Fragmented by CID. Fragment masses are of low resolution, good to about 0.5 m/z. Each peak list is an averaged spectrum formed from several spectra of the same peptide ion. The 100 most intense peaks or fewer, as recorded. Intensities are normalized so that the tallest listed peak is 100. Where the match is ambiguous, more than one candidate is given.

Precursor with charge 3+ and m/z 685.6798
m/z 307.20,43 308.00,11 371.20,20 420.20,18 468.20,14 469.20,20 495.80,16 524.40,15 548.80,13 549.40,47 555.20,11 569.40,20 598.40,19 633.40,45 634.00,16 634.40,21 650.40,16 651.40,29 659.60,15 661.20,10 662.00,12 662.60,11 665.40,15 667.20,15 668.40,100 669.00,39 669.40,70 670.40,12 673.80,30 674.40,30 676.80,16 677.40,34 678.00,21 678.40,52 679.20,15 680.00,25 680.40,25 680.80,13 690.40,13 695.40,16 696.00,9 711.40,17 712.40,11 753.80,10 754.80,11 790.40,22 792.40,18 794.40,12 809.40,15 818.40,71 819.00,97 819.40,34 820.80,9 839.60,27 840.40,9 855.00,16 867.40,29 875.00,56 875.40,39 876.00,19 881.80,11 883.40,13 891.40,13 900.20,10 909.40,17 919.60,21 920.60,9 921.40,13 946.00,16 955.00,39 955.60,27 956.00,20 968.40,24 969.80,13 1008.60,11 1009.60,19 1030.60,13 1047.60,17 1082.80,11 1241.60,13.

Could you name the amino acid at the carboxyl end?
Residue: lysine (K).

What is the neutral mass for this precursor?
Take the m/z, subtract 1.00728, multiply what remains by 3, and you get 2054.018 Da.

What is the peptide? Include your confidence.
C[+57.0215]PPLSLPGSVQELQELC[+57.0215]K
Confidence: 0.99

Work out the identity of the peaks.
y(2)	307.20
y(3)	420.20
b(4)	468.20
y(4)	549.40
b(12)++	633.40
b(6)-H2O	650.40
b(6)	668.40
y(5)	677.40
p-H2O+++	680.00
y(6)	790.40
y(14)++ or a(8)	794.40
b(15)++	818.40
b(16)++	875.00
y(7)	919.60
y(7) isotope	920.60
b(17)++	955.00
b(10)	1008.60
y(8)	1047.60

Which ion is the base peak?
mz=668.40; ion=b(6); description=the first 6 residues (CPPLSL), charge 1+

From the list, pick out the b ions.
b4, b6, b10, b12, b15, b16 and b17.